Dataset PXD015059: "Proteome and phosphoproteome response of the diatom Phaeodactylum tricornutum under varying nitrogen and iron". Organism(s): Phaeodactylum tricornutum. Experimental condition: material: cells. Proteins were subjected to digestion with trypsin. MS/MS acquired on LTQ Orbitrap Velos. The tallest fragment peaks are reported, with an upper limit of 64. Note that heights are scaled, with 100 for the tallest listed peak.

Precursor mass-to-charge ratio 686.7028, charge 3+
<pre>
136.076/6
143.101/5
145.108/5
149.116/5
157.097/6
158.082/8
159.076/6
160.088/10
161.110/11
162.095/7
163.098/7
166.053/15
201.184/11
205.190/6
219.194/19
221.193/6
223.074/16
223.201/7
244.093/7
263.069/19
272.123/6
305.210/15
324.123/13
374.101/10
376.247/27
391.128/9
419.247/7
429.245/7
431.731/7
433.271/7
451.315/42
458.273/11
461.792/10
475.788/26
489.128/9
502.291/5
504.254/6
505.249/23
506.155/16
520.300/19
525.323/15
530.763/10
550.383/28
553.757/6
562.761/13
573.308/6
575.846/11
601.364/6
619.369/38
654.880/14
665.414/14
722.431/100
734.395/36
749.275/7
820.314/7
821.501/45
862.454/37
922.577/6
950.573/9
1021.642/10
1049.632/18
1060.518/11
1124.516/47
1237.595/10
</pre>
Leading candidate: [iTRAQ8plex]-AGSVDQM[Oxidation]DLVGDVK[iTRAQ8plex] (prob. 0.99)
Formula: C73[13C]14H148N22[15N]2O30S
Calculated monoisotopic mass: 2057.0924 Da
Precursor error: -2.8 ppm
Matched intensity: 57%
Cleavages seen: 12 of 13
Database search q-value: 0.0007
Order taken from the database: M7-D8
Fragment assignments: {"internal VG": 157.097, "internal DQ": 244.093, "internal M[Oxidation]D": 263.069, "internal VGD": 272.123, "whole tag": 305.210, "b1": 376.247, "internal DQM[Oxidation]": 391.128, "b2": 433.271, "y1": 451.315, "b3-H2O": 502.291, "internal DQM[Oxidation]D": 506.155, "b3": 520.300, "y2": 550.383, "b4-H2O": 601.364, "b4": 619.369, "y3": 665.414, "y4": 722.431, "b5": 734.395, "y5": 821.501, "b6": 862.454, "b8-CH4SO": 1060.518, "b8": 1124.516, "b9": 1237.595}